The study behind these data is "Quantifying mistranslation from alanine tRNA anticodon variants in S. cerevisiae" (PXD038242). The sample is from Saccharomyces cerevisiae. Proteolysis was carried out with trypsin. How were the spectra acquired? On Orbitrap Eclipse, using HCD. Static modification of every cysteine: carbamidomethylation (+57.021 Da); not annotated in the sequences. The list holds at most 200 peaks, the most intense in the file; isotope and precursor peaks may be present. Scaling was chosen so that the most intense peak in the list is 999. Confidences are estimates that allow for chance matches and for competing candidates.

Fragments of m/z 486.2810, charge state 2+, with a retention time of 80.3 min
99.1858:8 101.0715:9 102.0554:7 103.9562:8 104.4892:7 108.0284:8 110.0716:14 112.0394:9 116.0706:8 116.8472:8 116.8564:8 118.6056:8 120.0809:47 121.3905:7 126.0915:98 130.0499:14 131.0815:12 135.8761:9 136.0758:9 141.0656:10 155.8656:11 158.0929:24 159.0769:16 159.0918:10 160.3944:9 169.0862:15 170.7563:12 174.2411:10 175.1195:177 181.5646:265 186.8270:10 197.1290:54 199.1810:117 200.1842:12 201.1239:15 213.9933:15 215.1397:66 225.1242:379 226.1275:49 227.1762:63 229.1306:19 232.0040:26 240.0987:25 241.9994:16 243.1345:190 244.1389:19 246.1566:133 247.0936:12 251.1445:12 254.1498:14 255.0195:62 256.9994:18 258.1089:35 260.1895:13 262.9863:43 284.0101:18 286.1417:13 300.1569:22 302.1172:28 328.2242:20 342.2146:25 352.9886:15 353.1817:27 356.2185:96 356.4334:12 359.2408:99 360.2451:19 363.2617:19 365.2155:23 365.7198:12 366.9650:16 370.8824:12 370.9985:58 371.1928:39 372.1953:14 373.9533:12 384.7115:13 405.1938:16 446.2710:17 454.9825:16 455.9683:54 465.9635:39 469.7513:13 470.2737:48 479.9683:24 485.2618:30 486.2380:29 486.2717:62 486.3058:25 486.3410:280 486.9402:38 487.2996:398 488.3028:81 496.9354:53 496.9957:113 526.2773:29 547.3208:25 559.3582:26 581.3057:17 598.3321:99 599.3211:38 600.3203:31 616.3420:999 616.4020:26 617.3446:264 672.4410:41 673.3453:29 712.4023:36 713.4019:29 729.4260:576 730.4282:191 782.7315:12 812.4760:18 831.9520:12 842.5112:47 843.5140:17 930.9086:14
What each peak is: 175.1195 -> y1, 246.1566 -> y2, 359.2408 -> y3, 616.3420 -> y5, 729.4260 -> y6, 365.2155 -> y6 2+, 842.5112 -> y7, 130.0499 -> b1, 243.1345 -> b2, 356.2185 -> b3, 158.0929 -> y1-NH3, 229.1306 -> y2-NH3, 342.2146 -> y3-NH3, 470.2737 -> y4-NH3, 598.3321 -> y5-H2O, 599.3211 -> y5-NH3, 712.4023 -> y6-NH3, 225.1242 -> b2-H2O, 102.0554 -> a1, 215.1397 -> a2, 328.2242 -> a3, 199.1810 -> internal-LL-CO, 227.1762 -> internal-LL, 240.0987 -> internal-EQ-H2O, 258.1089 -> internal-EQ, 353.1817 -> internal-LEQ-H2O, 371.1928 -> internal-LEQ, 101.0715 -> imm. Q, 200.1842 -> internal-LL-CO iso1, 226.1275 -> b2-H2O iso1, 244.1389 -> b2 iso1, 360.2451 -> y3 iso1, 365.7198 -> y6 2+ iso1, 372.1953 -> internal-LEQ iso1, 617.3446 -> y5 iso1, 713.4019 -> y6-NH3 iso1, 730.4282 -> y6 iso1, 843.5140 -> y7 iso1
Peptide: (+42.01)-SLLEQLAR
Confidence: 0.99
Calculated mass: 970.5447 Da
Error: +2.8 ppm
Matched intensity: 60%
Bonds covered: 6 of 7
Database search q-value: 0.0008
Observed mass: 970.547 Da
Order not shown by the fragments: E4-Q5